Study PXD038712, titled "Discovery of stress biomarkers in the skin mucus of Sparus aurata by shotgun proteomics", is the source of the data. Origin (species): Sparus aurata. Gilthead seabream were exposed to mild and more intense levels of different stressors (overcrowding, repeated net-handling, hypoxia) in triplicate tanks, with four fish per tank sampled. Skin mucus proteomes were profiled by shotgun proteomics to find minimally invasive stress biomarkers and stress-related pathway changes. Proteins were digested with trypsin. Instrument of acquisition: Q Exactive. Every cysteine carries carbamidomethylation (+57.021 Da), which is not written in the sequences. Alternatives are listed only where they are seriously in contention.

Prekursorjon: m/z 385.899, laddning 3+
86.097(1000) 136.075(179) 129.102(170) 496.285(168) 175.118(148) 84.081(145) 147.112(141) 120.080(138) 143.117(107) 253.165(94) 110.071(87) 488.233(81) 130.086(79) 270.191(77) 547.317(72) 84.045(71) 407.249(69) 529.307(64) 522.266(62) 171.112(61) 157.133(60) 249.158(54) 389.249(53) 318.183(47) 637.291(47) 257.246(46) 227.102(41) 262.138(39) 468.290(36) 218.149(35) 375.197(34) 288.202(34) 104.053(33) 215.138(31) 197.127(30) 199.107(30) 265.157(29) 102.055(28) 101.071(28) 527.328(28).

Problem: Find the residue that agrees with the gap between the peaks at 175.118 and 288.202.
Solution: It works out to 113.084, which fits leucine or isoleucine (L/I) (residue mass 113.084).

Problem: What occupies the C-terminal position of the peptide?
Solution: Arginine, i.e. R.

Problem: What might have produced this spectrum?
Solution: IRPEIGTTIR - 0.99

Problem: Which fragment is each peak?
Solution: 86.097: imm L/I, 496.285: b4, 175.118: y1, 143.117: internal IG-CO, 253.165: b2-NH3, 270.191: b2, 547.317: y5, 84.045: imm E-H2O, 529.307: y5-H2O, 171.112: internal IG, 389.249: y3, 227.102: internal PE, 468.290: a4, 288.202: y2, 215.138: internal TI, 197.127: internal TI-H2O, 199.107: internal PE-CO, 265.157: y5-H2O²⁺, 102.055: imm E
Another precursor seems to contribute: LRHIDFAER [z=3] - 375.197: y3, 407.249: b3, 522.266: y4, 637.291: y5